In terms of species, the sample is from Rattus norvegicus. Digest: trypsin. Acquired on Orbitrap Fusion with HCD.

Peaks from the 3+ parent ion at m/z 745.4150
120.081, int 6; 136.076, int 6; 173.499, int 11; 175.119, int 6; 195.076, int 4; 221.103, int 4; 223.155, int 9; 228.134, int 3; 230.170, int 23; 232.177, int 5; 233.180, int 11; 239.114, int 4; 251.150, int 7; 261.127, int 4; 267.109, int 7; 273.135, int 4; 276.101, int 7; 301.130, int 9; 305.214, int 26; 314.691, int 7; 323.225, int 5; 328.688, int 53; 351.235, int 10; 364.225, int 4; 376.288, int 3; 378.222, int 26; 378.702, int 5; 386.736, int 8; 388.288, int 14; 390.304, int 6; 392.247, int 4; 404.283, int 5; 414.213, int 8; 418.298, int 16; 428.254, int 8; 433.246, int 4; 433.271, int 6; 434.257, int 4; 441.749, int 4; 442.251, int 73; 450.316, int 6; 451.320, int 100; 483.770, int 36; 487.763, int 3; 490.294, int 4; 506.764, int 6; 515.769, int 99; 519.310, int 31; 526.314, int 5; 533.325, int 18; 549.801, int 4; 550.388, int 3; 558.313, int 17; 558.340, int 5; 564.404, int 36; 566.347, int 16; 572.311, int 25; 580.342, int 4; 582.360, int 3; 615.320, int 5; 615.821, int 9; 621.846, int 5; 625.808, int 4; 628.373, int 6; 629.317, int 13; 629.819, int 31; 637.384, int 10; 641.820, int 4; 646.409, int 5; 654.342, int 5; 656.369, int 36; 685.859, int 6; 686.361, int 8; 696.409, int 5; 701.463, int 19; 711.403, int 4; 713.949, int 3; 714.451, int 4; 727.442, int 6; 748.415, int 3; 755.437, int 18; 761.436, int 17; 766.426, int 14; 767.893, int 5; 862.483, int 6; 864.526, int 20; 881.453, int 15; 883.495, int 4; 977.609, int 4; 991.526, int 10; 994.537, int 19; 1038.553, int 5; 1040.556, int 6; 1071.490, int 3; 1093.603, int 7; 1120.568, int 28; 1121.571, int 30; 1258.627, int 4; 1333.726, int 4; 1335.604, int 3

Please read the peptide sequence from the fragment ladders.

Precursor m/z 745.4150, charge 3+, neutral mass 2233.223 Da.

The y ladder begins at 19.018 (water plus a proton) and is read from the C-terminus:
y1 451.320: +432.302 = K(+304.21)
y2 564.404: +113.084 = L/I
y3 701.463: +137.059 = H
y4 864.526: +163.063 = Y
y5 977.609: +113.083 = L/I
Subtracting the last y ion from MH+: 1256.62 = a stretch that the mass alone does not identify

b ions read from the N-terminal end; the starting point is a proton (1.007):
b1 418.298: +417.291 = L/I with the terminal +304.21
b2 533.325: +115.027 = D
b3 646.409: +113.084 = L/I
b4 761.436: +115.027 = D
b5 862.483: +101.047 = T
b6 991.526: +129.043 = E
b7 1120.568: +129.042 = E

Across the two ladders, b 1120.568 to the complement of y 977.609: 137.06 = H

The peptide in the match is (+304.21)-IDLDTEEHIYHLK(+304.21), at 2233.224 Da by calculation. The masses do not tell L from I, so that choice is not read from the ladders.

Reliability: 0.99
Marked peaks: 451.320: y1, 564.404: y2, 701.463: y3, 351.235: y3²⁺, 864.526: y4, 977.609: y5, 418.298: b1, 533.325: b2, 646.409: b3, 761.436: b4, 862.483: b5, 991.526: b6, 1120.568: b7, 629.317: b8²⁺, 685.859: b9²⁺, 390.304: a1, 414.213: int(HIY), 136.076: imm(Y), 305.214: intact tag, 686.361: b9²⁺+i, 1121.571: b7+i
Probably co-isolated: (+304.21)-VDHVQM(+15.99)IVLDEADK(+304.21) (3+), giving 519.310: b2, 566.347: y2, 637.384: y3, 656.369: b3, 755.437: b4, 766.426: y4, 881.453: y5, 883.495: b5, 994.537: y6, 1093.603: y7